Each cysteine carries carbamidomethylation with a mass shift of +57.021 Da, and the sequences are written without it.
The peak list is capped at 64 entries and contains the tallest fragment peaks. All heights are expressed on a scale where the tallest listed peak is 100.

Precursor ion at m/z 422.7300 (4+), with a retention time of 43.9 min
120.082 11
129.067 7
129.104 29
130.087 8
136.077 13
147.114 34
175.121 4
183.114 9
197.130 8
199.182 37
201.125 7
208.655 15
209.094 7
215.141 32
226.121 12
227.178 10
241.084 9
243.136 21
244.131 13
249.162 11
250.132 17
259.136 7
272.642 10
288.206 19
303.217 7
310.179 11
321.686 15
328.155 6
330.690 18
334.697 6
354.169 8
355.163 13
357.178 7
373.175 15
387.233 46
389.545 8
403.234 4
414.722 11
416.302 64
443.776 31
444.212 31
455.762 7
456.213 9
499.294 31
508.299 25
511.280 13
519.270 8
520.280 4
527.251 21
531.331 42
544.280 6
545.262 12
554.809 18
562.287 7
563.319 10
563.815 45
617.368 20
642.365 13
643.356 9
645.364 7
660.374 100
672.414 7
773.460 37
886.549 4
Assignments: 147.11 y1 +K; 303.22 y2 +R; 416.30 y3 +L; 208.66 y3^2+; 531.33 y4 +D; 660.37 y5 +E; 330.69 y5^2+; 773.46 y6 +I; 387.23 y6^2+; 886.55 y7 +L; 443.78 y7^2+; 508.30 y8^2+ +E; 244.13 b2 +DK; 373.18 b3 +E; 444.21 b4 +A; 545.26 b5 +T; 129.10 y1-H2O; 130.09 y1-NH3; 642.37 y5-H2O; 321.69 y5-H2O^2+; 499.29 y8-H2O^2+; 563.32 y9-H2O^2+; 563.82 y9-NH3^2+; 226.12 b2-H2O; 355.16 b3-H2O; 527.25 b5-H2O; 199.18 internal-LI-CO; 215.14 internal-EL-CO; 227.18 internal-LI; 243.14 internal-EL
First choice: DKEATQELIEDLRK (99%)
Formula: C71H122N20O27
Bonds covered: 12 of 13
Taxon: Homo sapiens
Precursor neutral mass: 1686.891 Da

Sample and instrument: Material from Homo sapiens was analysed. For digestion, trypsin was used. Fragmentation was carried out by HCD.